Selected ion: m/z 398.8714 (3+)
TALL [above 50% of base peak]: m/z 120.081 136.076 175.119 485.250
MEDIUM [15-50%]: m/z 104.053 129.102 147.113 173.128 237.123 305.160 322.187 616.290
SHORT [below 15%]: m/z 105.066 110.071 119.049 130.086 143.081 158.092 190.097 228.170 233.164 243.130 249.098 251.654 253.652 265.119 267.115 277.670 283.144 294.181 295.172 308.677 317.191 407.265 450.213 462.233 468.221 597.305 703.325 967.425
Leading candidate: VKTYSMYFR
Posterior probability: 98%
Next best: nothing close
Modified residues: none
Formula: C56H83N13O14S
Monoisotopic mass: 1193.5903 Da
Intensity explained: 66%
Cleavages seen: 6 of 8
Protein: EGF-like domain-containing protein (LOC106606371, A0A1S3S0Q1)
Organism: Salmo salar
Measured neutral mass: 1193.592 Da
Order taken from the database: V1-K2, T3-Y4
Ion assignments: y1 = 175.119 | y2 = 322.187 | y3 = 485.250 | y3^2 = 243.130 | y4 = 616.290 | y5 = 703.325 | y7 = 967.425 | b2 = 228.170 | y1-NH3 = 158.092 | y2-NH3 = 305.160 | y3-NH3 = 468.221 | internal TY-CO = 237.123 | internal TY = 265.119 | imm(M) = 104.053 | imm(F) = 120.081 | imm(Y) = 136.076

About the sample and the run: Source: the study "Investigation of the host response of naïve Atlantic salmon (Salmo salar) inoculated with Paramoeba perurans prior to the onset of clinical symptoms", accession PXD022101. The sample was prepared from Salmo salar. Naive Atlantic salmon were challenged with the amoeba Paramoeba perurans, the cause of amoebic gill disease, and gill and serum were sampled from unchallenged controls and at 2, 3, 4, 7, 9, 11 and 14 days post-inoculation (four fish per timepoint). Label-free proteomics compared each timepoint with naive controls to characterise the early host immune response. This deposit holds serum runs only. Digestion: trypsin. The instrument was Q Exactive, and the fragmentation method was HCD.